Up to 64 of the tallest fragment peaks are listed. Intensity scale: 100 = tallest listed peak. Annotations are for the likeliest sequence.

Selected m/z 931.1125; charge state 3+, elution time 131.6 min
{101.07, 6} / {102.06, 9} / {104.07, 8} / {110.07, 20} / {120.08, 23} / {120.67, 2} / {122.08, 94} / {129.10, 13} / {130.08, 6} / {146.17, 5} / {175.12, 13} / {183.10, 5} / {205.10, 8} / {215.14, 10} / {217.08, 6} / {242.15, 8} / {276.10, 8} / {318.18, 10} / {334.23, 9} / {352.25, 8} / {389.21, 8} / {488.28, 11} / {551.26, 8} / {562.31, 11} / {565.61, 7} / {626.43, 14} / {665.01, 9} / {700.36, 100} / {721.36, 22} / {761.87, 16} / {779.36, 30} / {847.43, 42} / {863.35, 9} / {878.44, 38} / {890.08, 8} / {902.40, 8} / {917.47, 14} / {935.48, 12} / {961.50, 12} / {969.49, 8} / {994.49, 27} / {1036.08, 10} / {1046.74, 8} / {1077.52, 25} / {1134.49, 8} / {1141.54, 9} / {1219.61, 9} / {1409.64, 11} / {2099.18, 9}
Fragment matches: y1 = 175.12; y3 = 389.21; y4 = 488.28; y6 = 700.36; y7 = 847.43; y8 = 994.49; y9 = 1141.54; b6 = 721.36; b8 = 935.48; b12 = 1409.64; b13(2+) = 761.87; b8-H2O = 917.47; int(IT) = 215.14; int(TD) = 217.08; int(LQ) = 242.15; int(QM[Oxidation]) = 276.10; immonium Q = 101.07; immonium E = 102.06; immonium H = 110.07; immonium F = 120.08
Interpretation: NIEHNITITDEELQM[Oxidation]FFPDVVDR - high, 99%
Mods: oxidation on M15
Calculated mass: 2790.3171 Da
Precursor mass error: -0.5 ppm
Explained intensity: 48%
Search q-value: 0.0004
Neutral mass: 2790.316 Da
Order not fixed by the main ion series: N1-I6, T7-I8, T9-E12, P18-D19, V21-D22

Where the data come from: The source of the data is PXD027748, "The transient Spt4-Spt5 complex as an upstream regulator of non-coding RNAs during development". Sample: Paramecium tetraurelia. Sample conditions: material: whole-cell extract; time: beginning of sexual cycle (meiosis); medium: WGP medium, then starved; extract: anti-FLAG immunoprecipitate. Digested with trypsin. Spectra from Q Exactive.